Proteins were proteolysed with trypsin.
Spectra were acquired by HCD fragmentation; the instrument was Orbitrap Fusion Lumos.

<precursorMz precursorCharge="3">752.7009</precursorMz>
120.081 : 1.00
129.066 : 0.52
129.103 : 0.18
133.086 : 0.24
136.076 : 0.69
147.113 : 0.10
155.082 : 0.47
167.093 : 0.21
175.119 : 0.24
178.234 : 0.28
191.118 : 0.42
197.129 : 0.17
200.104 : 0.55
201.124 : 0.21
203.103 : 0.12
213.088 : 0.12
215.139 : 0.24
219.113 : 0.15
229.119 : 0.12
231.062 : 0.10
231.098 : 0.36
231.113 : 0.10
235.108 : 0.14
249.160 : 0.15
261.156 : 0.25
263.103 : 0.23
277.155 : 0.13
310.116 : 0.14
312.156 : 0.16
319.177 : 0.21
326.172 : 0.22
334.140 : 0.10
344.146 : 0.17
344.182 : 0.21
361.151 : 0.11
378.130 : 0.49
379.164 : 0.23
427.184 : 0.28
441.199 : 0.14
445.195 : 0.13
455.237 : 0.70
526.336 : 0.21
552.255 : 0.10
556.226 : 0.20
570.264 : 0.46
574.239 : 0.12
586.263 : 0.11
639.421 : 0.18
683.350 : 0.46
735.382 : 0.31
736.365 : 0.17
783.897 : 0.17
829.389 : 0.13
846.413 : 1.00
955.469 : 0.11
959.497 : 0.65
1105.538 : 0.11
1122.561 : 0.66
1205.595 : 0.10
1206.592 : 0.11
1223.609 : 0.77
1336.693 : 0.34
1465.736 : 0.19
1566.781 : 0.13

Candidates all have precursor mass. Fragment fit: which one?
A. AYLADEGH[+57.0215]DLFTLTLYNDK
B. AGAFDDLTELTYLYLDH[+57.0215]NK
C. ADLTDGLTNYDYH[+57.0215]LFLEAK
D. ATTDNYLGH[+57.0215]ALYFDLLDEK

B

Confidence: probable
Annotated peaks: y1 147.113; y2 261.156; y3 455.237; y4 570.264; y5 683.350; y6 846.413; y7 959.497; y8 1122.561; y9 1223.609; y10 1336.693; y11 1465.736; y12 1566.781; y12^2+ 783.897; y15^2+ 955.469; b2 129.066; b3 200.104; y1-H2O 129.103; y4-H2O 552.255; y6-NH3 829.389; y8-NH3 1105.538; y9-H2O 1205.595; y9-NH3 1206.592; int(AF-CO) 191.118; int(LT-H2O) 197.129; int(DL-CO) 201.124; int(TE-CO) 203.103; int(TE-H2O) 213.088; int(LT) 215.139; int(AF) 219.113; int(DL) 229.119; int(DD) 231.062; int(TE) 231.098; int(FD-CO) 235.108; int(YL-CO) 249.160; int(FD) 263.103; int(YL) 277.155; int(DH[+57.0215]) 310.116; int(LTE-H2O) 326.172; int(AFD) 334.140; int(DDL) 344.146; int(LTE) 344.182; int(FDD) 378.130; int(DDLT) 445.195; int(YLDH[+57.0215]) 586.263; imm. F 120.081; imm. Y 136.076